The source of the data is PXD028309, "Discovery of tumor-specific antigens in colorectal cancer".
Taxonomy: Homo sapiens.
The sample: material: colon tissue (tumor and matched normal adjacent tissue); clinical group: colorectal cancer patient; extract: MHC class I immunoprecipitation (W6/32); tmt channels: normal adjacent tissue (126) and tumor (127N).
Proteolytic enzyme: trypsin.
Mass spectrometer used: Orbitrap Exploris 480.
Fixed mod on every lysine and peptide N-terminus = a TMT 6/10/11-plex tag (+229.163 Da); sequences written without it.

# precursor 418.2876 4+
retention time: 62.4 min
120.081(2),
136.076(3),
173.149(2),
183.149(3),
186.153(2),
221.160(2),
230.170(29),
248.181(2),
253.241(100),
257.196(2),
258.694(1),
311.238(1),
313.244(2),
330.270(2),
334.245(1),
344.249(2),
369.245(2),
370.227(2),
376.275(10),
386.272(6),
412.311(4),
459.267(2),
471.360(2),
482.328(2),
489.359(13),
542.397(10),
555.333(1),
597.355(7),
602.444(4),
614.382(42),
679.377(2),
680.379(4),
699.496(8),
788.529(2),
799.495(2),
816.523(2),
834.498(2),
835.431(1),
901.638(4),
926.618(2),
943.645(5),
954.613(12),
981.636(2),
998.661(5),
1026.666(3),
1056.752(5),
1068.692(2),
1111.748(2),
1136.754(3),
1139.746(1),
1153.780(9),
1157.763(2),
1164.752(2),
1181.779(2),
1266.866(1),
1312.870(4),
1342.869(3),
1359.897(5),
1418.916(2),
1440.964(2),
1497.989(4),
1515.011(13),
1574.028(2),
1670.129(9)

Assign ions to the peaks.
614.382 b3
230.170 intact tag
489.359 y2
954.613 b4-NH3
376.275 y1
1670.129 precursor
1153.780 y6-H2O
699.496 y4
597.355 b3-NH3
386.272 b1
1056.752 y5
602.444 y3
1181.779 b6
471.360 a2
482.328 b2-NH3
1164.752 b6-NH3
1068.692 b5

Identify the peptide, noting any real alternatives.
1) RIDKPILK (almost certain)

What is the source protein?
Large ribosomal subunit protein uL2 (RPL8, P62917), residues 174 to 181.

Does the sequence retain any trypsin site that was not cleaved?
Yes, 1: after R1.